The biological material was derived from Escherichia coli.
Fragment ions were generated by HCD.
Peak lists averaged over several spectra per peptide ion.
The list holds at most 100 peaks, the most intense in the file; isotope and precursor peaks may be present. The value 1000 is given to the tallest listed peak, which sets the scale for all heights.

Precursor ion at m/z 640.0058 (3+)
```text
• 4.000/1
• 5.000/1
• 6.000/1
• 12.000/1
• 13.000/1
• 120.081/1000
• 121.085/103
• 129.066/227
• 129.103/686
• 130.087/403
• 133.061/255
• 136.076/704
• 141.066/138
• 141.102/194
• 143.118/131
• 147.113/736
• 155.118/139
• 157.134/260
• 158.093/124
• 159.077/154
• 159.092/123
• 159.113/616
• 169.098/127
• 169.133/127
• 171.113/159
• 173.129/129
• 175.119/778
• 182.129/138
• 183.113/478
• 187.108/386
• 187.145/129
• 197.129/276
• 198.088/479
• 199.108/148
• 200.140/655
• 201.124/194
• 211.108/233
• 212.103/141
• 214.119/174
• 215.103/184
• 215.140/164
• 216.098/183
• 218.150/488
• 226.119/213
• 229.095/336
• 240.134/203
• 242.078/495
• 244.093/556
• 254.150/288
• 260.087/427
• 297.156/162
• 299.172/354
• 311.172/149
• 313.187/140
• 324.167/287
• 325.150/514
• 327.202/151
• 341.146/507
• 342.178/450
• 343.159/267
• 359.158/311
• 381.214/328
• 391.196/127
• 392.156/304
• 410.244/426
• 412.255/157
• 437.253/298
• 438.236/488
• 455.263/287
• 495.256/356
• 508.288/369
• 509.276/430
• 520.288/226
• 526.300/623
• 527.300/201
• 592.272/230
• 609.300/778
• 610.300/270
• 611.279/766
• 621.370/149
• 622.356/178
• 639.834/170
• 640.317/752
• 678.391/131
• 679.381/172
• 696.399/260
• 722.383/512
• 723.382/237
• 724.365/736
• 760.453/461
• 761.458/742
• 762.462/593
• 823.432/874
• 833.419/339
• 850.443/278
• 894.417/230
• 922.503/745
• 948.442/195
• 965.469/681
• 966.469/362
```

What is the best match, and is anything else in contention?
QVNIAIGASVDQINNYAK
Posterior probability: 99%
Not ruled out: none in contention

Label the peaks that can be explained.
129.103 -> y1-H2O | 130.087 -> y1-NH3 | 136.076 -> Imm-Y | 147.113 -> y1 | 198.088 -> internal-GAS-H2O | 200.140 -> a2 | 201.124 -> y2-NH3 | 211.108 -> b2-NH3 | 216.098 -> internal-GAS | 218.150 -> y2 | 299.172 -> internal-NIA | 313.187 -> internal-AIGA | 324.167 -> b3-H2O | 325.150 -> b3-NH3 | 327.202 -> internal-VNI | 342.178 -> b3 | 343.159 -> internal-VDQ | 381.214 -> y3 | 392.156 -> internal-NNY | 412.255 -> internal-NIAI | 437.253 -> b4-H2O | 438.236 -> b4-NH3 | 455.263 -> b4 | 495.256 -> y4 | 508.288 -> b5-H2O | 509.276 -> b5-NH3 | 526.300 -> b5 | 527.300 -> b5 isotope | 592.272 -> y5-NH3 | 609.300 -> y5 | 610.300 -> y5 isotope | 621.370 -> b6-H2O | 622.356 -> b6-NH3 | 678.391 -> b7-H2O | 679.381 -> b7-NH3 | 696.399 -> b7 | 722.383 -> y6 | 723.382 -> y6 isotope | 833.419 -> y7-NH3 | 850.443 -> y7 | 948.442 -> y8-NH3 | 965.469 -> y8 | 966.469 -> y8 isotope

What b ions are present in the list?
b3, b4, b5 and b7.

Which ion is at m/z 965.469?
mz=965.469; ion=y8; description=the last 8 residues (DQINNYAK), charge 1+